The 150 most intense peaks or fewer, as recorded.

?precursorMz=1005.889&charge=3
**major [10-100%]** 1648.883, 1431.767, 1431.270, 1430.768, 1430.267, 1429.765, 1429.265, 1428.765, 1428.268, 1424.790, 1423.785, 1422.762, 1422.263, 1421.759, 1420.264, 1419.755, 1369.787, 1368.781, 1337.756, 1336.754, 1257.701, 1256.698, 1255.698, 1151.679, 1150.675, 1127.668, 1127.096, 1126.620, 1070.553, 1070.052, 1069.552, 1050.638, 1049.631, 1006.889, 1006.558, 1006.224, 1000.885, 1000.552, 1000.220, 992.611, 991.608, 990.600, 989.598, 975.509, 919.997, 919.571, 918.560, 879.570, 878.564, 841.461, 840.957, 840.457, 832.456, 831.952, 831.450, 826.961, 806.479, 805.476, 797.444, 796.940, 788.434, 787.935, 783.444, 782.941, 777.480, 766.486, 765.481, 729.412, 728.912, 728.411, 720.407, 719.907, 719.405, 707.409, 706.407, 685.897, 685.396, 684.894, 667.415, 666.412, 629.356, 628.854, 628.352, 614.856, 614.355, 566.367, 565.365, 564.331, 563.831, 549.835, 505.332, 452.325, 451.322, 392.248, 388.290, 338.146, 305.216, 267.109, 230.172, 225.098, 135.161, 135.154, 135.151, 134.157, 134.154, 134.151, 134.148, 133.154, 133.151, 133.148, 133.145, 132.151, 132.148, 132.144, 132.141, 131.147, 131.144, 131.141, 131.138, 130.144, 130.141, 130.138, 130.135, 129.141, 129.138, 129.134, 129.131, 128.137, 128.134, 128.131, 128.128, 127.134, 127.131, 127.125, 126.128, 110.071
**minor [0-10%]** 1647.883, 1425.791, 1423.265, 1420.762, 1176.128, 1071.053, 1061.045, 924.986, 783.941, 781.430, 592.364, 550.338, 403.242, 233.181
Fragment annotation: y1 451.322; y2 565.365; y3 666.412; y4 765.481; y5 878.564; y7 1049.631; y8 1150.675; y9 1336.754; y10 1423.785; y12 1647.883; b1 392.248; b2 505.332; b3 592.364; b4 706.407; b5 805.476; b6 918.560; b7 989.598; b8²⁺ 563.831; b9 1255.698; b9²⁺ 628.352; b10 1368.781; b10²⁺ 684.894; b11²⁺ 728.411; b12²⁺ 796.940; b13²⁺ 840.457; b17²⁺ 1069.552; b11-H2O²⁺ 719.405; b12-H2O²⁺ 787.935; b13-H2O²⁺ 831.450; b13-NH3²⁺ 831.952; b14-NH3²⁺ 924.986; b15-NH3²⁺ 975.509; b17-NH3²⁺ 1061.045; a5 777.480; prec-NH3³⁺ 1000.220; int SH 225.098; int HE 267.109; int AHE 338.146; imm(H) 110.071; cleaved tag 305.216; reporter 126.128; reporter 127.125; reporter 127.131; reporter 127.134; reporter 128.128; reporter 128.131; reporter 128.134; reporter 128.137; reporter 129.131; reporter 129.134; reporter 129.138; reporter 129.141; reporter 130.135; reporter 130.138; reporter 130.141; reporter 130.144; reporter 131.138; reporter 131.141; reporter 131.144; reporter 131.147; reporter 132.141; reporter 132.144; reporter 132.148; reporter 132.151; reporter 133.145; reporter 133.148; reporter 133.151; reporter 133.154; reporter 134.148; reporter 134.151; reporter 134.154; reporter 134.157; reporter 135.151; reporter 135.154; reporter 135.161; y1 13C 452.325; b8²⁺ 13C 564.331; y2 13C 566.367; b9²⁺ 13C 628.854; b9²⁺ 13C2 629.356; y3 13C 667.415; b10²⁺ 13C 685.396; b10²⁺ 13C2 685.897; b4 13C 707.409; b11-H2O²⁺ 13C 719.907; b11-H2O²⁺ 13C2 720.407; b11²⁺ 13C 728.912; b11²⁺ 13C2 729.412; y4 13C 766.486; b12-H2O²⁺ 13C 788.434; b12²⁺ 13C 797.444; b5 13C 806.479; b13-NH3²⁺ 13C 832.456; b13²⁺ 13C 840.957; b13²⁺ 13C2 841.461; y5 13C 879.570; b6 13C 919.571; b7 13C 990.600; b7 13C2 991.608; b7 13C3 992.611; prec-NH3³⁺ 13C 1000.552; prec-NH3³⁺ 13C2 1000.885; y7 13C 1050.638; y8 13C 1151.679; b9 13C 1256.698; b9 13C2 1257.701; y9 13C 1337.756; b10 13C 1369.787; y10 13C 1424.790; y10 13C2 1425.791; y12 13C 1648.883
Candidate: [TMTpro]-SLSNVIAHEISHSWTGNLVTNK[TMTpro] [0.99]
Chemical formula: C121[13C]14H217N33[15N]4O40 | Calculated monoisotopic mass: 3014.6435 Da | Cleavages seen: 20 of 21 | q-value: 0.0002 | Protein: Leukotriene A-4 hydrolase (LTA4H, P09960) | Protein positions: 289-310 | Organism: Homo sapiens | Observed mass: 3014.645 Da | Order not shown by the fragments: G16-N17

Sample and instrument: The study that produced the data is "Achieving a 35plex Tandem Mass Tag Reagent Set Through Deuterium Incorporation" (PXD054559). The sample was prepared from Homo sapiens. Recorded for this sample: material: cells. Enzymatic digestion was performed using trypsin. Fragmentation was done with HCD.